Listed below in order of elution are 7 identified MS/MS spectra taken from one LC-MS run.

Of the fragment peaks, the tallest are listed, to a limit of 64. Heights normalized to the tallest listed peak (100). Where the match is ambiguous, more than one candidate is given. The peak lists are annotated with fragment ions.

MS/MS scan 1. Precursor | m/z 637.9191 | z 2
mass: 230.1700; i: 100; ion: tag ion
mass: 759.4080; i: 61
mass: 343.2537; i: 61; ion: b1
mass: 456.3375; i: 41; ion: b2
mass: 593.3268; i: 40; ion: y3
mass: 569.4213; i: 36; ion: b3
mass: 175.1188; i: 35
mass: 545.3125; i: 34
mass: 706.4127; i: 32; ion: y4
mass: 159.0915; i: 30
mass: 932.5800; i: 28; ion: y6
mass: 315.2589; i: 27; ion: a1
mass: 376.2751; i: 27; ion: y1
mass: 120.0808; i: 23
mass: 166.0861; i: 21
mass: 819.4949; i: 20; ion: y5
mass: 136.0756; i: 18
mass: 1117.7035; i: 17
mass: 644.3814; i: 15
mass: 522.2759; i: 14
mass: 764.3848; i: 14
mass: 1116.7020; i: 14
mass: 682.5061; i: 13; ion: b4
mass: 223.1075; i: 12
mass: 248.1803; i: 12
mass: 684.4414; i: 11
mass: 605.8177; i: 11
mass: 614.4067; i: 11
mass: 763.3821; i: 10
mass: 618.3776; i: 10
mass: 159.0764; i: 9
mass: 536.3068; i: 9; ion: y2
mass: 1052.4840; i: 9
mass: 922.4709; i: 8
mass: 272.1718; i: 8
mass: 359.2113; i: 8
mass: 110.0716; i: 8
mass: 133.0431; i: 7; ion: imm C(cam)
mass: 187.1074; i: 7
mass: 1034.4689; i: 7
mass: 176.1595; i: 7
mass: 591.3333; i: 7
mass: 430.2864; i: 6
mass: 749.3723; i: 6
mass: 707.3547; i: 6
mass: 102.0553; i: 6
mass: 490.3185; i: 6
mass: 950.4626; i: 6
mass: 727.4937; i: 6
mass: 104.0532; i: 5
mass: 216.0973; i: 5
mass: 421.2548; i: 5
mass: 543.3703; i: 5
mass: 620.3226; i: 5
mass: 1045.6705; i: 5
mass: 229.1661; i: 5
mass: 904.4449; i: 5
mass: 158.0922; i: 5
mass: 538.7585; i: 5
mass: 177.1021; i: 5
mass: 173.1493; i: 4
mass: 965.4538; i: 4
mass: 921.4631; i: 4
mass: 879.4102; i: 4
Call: (+229.16)-ILIIGC(+57.02)K(+229.16) (almost certain, 99%)
Precursor mass error: +3.0 ppm | Measured neutral mass: 1273.824 Da

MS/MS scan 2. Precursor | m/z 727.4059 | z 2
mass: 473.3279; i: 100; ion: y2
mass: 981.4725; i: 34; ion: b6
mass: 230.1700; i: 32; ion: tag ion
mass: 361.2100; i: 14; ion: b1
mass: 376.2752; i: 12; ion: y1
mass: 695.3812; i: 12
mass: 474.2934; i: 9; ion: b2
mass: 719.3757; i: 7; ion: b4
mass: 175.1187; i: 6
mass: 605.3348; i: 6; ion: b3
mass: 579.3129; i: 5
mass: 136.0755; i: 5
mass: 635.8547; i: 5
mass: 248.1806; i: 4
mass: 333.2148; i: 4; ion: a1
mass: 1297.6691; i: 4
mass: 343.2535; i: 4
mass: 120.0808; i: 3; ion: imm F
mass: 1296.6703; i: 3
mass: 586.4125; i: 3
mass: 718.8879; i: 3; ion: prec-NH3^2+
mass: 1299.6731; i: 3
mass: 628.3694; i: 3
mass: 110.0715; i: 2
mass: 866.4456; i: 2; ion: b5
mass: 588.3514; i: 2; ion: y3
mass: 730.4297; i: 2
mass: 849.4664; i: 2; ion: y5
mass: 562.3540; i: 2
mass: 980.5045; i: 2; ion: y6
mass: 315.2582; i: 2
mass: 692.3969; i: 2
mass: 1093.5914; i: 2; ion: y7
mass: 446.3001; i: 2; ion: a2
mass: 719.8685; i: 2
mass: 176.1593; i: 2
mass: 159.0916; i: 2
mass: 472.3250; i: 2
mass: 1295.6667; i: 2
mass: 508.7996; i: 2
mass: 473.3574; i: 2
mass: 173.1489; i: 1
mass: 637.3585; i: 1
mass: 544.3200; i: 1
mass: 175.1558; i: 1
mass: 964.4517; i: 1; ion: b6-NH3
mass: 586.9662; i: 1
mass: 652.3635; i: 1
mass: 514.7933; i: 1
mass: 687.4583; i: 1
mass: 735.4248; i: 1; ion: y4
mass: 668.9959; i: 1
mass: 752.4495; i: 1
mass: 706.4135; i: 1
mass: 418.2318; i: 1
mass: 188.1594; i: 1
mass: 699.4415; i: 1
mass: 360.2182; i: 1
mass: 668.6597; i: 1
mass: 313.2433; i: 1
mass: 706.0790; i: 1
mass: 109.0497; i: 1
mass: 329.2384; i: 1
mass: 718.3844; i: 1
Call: (+229.16)-MLMNFDPK(+229.16) (highly likely, 90%)
Precursor mass error: +6.7 ppm | Measured neutral mass: 1452.797 Da

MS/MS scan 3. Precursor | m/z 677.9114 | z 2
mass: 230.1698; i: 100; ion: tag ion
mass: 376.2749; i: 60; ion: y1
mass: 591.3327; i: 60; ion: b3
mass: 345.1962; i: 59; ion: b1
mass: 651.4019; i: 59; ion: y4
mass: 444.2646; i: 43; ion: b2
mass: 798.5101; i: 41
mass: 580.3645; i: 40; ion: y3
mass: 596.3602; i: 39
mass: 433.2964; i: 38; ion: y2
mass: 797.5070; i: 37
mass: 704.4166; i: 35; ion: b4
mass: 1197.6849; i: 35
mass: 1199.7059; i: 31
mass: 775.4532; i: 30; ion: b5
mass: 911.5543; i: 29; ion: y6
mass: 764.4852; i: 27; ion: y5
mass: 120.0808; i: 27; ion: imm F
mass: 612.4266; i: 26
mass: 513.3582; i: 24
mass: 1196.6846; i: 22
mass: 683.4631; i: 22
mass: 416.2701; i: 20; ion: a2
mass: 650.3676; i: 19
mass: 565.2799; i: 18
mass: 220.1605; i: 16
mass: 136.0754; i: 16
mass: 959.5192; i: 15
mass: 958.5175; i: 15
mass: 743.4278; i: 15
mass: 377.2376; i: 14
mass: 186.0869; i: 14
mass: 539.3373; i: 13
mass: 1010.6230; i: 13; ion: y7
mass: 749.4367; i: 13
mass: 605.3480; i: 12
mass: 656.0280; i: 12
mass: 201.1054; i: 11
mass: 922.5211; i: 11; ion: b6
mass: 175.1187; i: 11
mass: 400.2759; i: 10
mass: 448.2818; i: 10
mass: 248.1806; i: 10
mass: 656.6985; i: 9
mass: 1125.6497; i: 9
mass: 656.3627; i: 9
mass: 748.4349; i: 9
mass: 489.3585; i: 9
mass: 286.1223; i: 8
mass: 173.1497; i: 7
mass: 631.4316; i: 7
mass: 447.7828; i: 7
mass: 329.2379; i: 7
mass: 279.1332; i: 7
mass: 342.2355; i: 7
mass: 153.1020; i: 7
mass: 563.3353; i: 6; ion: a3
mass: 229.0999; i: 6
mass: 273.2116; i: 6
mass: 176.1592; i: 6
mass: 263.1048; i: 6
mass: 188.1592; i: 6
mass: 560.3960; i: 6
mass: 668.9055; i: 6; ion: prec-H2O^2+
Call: (+229.16)-DVFIAFGK(+229.16) (almost certain, 99%)
Precursor mass error: +1.5 ppm | Measured neutral mass: 1353.808 Da

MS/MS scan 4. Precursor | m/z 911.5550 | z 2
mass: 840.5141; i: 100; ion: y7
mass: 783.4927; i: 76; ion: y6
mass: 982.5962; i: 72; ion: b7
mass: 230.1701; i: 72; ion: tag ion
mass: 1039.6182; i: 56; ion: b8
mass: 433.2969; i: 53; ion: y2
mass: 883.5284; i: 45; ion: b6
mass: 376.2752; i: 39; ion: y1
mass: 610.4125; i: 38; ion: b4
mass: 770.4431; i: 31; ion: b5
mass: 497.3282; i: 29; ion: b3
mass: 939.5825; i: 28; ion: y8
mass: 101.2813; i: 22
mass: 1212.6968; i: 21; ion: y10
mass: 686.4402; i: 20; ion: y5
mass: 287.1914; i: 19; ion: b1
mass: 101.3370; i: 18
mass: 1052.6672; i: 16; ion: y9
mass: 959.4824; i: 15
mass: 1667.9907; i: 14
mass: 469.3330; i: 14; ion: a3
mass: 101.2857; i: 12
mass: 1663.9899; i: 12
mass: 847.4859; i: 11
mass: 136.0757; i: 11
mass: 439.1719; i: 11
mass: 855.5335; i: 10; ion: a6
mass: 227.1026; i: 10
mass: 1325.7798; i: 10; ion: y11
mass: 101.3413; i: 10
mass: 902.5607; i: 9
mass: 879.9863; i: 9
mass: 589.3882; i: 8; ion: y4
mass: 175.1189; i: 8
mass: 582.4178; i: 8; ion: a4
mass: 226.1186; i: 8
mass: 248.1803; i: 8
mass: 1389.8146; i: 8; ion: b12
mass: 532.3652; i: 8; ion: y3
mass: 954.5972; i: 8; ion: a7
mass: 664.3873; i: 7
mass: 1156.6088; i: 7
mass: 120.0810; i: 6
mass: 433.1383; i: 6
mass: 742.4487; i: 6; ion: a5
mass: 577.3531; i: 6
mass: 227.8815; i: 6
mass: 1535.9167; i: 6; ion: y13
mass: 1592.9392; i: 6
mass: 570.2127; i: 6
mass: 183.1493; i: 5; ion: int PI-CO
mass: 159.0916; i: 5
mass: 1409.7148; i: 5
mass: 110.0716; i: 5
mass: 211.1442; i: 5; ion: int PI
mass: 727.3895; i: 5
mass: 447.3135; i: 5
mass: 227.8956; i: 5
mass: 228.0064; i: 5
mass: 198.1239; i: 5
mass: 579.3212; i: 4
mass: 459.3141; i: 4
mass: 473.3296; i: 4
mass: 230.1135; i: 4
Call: (+229.16)-GPILC(+57.02)LVGPPGVGK(+229.16) (almost certain, 99%)
Precursor mass error: +0.1 ppm | Measured neutral mass: 1821.095 Da

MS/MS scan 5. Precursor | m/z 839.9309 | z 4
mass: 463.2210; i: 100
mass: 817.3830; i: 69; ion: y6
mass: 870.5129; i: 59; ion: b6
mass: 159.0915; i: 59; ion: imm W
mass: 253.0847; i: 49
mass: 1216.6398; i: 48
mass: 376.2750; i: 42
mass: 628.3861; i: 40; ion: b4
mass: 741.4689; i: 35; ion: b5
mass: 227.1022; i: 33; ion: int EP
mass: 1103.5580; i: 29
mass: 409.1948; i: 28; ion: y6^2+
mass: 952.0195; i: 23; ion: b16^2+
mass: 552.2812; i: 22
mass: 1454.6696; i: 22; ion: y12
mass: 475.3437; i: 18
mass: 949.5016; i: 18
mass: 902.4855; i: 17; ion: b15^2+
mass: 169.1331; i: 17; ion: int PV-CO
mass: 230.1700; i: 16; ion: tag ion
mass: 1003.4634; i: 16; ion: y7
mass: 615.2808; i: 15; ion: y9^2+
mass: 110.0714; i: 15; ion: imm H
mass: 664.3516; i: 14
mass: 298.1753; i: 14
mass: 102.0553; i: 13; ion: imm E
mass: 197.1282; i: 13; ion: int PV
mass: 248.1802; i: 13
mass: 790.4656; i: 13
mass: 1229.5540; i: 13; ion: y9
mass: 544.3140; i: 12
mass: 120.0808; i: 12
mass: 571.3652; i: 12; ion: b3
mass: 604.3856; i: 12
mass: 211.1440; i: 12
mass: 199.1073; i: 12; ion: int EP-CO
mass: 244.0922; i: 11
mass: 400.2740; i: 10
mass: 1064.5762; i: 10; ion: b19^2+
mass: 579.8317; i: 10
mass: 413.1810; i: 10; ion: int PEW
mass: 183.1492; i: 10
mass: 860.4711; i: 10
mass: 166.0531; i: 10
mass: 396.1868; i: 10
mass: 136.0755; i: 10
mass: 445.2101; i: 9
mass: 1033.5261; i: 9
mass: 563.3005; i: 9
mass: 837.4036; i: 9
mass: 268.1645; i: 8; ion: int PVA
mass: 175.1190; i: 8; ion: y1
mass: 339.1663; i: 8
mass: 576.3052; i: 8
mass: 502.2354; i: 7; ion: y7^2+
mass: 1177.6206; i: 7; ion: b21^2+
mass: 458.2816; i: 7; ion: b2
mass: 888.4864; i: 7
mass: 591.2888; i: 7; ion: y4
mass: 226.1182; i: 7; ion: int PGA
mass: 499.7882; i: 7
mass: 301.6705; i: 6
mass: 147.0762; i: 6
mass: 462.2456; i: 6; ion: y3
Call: (+229.16)-EVLGIEPVAC(+57.02)IQAGHVPGAPEWPEETWR (highly likely, 90%)
Precursor mass error: +2.5 ppm | Measured neutral mass: 3355.694 Da

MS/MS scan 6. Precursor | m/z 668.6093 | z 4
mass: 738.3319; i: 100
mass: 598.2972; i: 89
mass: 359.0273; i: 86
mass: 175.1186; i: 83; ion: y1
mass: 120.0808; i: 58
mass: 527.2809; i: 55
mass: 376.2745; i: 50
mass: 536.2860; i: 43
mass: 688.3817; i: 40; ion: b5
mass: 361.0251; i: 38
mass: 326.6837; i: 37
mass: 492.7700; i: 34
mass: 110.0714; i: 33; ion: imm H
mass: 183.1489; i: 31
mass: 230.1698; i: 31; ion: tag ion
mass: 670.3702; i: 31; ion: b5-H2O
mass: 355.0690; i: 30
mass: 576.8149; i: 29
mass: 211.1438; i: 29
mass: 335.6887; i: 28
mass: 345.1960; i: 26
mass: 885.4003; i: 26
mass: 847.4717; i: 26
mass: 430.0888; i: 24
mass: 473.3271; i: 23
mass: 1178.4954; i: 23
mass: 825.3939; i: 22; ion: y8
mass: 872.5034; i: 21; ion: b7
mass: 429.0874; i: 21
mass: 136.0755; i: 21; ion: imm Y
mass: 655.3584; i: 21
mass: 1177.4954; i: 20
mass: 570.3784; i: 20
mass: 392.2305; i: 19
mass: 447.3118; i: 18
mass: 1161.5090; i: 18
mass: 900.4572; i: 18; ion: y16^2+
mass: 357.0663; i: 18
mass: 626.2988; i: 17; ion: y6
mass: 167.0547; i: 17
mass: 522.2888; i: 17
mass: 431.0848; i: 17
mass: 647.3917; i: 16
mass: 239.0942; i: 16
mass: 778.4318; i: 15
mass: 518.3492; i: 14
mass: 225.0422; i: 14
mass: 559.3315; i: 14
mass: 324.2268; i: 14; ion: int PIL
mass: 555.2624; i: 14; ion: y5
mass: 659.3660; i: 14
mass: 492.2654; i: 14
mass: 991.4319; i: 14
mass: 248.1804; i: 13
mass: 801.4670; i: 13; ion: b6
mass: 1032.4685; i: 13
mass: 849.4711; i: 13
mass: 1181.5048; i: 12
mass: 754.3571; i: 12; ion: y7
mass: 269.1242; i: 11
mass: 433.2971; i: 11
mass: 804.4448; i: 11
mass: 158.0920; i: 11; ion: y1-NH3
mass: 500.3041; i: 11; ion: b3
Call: (+229.16)-AAQSTLAPILYM(+15.99)DLLAQAGEHGR (highly likely, 90%)
Precursor mass error: +2.9 ppm | Measured neutral mass: 2670.408 Da
Further peaks fit a co-eluting peptide: (+229.16)-DFMDFFER, charge 2, m/z 668.32; its peaks: b2 492.27, y4 598.30, b4 738.33, b5 885.40, y7 991.43, b6 1032.47, b7 1161.51

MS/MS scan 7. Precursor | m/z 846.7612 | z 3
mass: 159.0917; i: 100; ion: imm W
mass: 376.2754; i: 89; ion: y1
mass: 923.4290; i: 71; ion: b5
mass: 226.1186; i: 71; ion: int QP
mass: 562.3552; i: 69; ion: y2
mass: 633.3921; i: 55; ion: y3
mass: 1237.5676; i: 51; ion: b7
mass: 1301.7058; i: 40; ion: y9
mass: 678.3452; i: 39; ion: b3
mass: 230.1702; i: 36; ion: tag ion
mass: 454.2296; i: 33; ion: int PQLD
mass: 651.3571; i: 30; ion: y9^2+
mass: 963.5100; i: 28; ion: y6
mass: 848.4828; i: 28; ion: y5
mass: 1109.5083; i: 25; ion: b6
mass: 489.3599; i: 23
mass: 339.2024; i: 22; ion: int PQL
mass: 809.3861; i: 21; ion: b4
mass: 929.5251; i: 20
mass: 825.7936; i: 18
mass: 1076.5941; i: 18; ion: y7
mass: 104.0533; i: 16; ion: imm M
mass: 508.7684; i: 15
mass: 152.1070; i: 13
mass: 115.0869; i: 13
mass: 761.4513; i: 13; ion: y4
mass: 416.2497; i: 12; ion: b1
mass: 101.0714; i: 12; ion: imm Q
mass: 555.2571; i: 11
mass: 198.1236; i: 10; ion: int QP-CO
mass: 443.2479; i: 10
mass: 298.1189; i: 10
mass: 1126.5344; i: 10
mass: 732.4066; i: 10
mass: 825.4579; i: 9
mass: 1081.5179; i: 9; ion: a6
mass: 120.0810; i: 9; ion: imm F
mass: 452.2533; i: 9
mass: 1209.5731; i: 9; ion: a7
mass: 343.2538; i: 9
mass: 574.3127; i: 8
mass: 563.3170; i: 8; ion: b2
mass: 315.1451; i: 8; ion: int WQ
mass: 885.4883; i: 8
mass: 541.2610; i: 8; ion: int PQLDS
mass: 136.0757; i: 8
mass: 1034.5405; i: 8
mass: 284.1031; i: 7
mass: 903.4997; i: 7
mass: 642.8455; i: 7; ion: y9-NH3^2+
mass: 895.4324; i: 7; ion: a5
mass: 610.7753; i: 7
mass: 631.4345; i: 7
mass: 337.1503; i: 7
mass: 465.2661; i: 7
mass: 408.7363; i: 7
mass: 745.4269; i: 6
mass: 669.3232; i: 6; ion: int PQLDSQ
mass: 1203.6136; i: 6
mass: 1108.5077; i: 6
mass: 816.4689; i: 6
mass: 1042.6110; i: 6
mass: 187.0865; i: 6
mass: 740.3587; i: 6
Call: (+229.16)-WFDMNWQPQLDSQAWK(+229.16) (almost certain, 99%)
Precursor mass error: +2.0 ppm | Measured neutral mass: 2537.262 Da
Further peaks fit a co-eluting peptide: (+229.16)-STDLVASMIVDALGEM(+15.99)GNIK(+229.16), charge 3, m/z 846.79; its peaks: y2 489.36, b5 745.43, b6 816.47, b7 903.50, b8 1034.54

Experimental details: Sampled organism(s): Oceanidesulfovibrio marinus. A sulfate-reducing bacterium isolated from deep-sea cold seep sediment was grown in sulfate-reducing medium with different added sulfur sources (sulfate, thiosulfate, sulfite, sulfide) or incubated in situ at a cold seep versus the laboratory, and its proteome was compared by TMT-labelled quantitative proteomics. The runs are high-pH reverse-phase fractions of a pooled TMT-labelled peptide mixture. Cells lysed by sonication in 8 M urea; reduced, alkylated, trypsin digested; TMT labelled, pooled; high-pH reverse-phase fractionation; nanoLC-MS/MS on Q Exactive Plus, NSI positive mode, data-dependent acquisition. The sample: run type: fraction series; strain: CS1; material: cells. Cleaved with trypsin. Spectra were acquired by HCD fragmentation; the instrument was Q Exactive Plus.